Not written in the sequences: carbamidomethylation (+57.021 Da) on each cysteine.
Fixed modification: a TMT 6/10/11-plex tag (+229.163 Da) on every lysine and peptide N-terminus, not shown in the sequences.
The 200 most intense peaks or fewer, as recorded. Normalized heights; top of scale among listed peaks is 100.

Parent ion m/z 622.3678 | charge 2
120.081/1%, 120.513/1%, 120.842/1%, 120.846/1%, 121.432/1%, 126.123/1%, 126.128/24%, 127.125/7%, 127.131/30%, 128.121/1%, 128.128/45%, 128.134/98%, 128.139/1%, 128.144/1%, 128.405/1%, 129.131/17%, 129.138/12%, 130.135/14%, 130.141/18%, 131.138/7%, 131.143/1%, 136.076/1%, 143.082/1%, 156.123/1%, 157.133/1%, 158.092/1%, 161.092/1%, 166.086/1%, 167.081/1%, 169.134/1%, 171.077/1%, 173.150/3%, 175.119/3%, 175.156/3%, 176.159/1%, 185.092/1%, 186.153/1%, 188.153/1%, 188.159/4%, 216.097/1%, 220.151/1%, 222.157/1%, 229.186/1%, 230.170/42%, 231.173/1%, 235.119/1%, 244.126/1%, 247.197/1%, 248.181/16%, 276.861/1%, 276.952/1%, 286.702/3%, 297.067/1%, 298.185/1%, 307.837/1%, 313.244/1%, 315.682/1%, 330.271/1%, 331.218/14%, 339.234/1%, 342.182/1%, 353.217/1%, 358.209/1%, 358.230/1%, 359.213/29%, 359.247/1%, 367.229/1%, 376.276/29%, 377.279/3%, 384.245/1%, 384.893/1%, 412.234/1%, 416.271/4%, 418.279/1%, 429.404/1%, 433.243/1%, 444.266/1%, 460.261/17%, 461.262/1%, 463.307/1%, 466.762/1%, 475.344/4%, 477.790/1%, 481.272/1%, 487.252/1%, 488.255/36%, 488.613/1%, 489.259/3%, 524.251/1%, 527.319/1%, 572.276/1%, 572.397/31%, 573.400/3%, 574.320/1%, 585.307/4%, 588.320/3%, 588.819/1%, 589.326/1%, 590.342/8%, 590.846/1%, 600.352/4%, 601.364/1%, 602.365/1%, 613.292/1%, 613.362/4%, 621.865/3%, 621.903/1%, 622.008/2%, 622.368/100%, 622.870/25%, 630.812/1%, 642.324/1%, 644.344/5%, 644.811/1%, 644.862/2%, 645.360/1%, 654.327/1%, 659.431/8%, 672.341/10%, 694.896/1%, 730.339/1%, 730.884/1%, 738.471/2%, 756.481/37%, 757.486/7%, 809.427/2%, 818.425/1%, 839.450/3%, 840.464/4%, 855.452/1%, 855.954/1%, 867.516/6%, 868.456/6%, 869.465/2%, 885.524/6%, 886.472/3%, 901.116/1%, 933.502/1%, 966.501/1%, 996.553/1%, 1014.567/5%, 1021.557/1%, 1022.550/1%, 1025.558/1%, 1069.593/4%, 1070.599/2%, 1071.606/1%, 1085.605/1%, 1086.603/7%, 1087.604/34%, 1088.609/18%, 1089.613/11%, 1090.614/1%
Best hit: EEPSPVK
Confidence in the match: 99%
Modified residues: only the fixed ones; Molecular formula: C50[13C]8H96N10[15N]2O17; Monoisotopic mass: 1242.7225 Da; Error: -1.2 ppm; Intensity explained: 78%; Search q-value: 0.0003; Taxon: Homo sapiens; Precursor neutral mass: 1242.721 Da; Order not shown by the fragments: none
Peak assignments: reporter = 126.12, reporter = 126.13, reporter = 127.13, reporter = 127.13, reporter = 128.12, reporter = 128.13, reporter = 128.13, reporter = 128.14, reporter = 129.13, reporter = 129.14, reporter = 130.14, reporter = 130.14, reporter = 131.14, reporter = 131.14, int(PS-H2O) = 167.08, int(PS) = 185.09, whole tag = 230.17, whole tag M+1 = 231.17, a_1 = 331.22, b_1 = 359.21, y_1-NH3 = 359.25, y_1 = 376.28, y_1 M+1 = 377.28, a_2 = 460.26, a_2 M+1 = 461.26, y_2 = 475.34, b_2 = 488.26, b_2 M+1 = 489.26, y_3 = 572.40, y_3 M+1 = 573.40, b_3 = 585.31, precursor-H2O(2+) = 613.36, precursor(2+) = 622.37, precursor(2+) M+1 = 622.87, a_4 = 644.34, b_4-H2O = 654.33, y_4 = 659.43, b_4 = 672.34, y_5-H2O = 738.47, y_5 = 756.48, y_5 M+1 = 757.49, a_6 = 840.46, y_6-H2O = 867.52, b_6 = 868.46, b_6 M+1 = 869.47, y_6 = 885.52

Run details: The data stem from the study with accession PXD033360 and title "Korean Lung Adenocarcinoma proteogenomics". The origin of the sample is Homo sapiens. Sample conditions: material: lung tissue; clinical group: never-smoker lung adenocarcinoma without EGFR or ALK alteration; extract: tryptic peptides, high-pH reversed-phase fraction, global proteome; fraction: 19. Proteolysis: trypsin. Mass spectrometer: Q Exactive. Fragmentation method: HCD.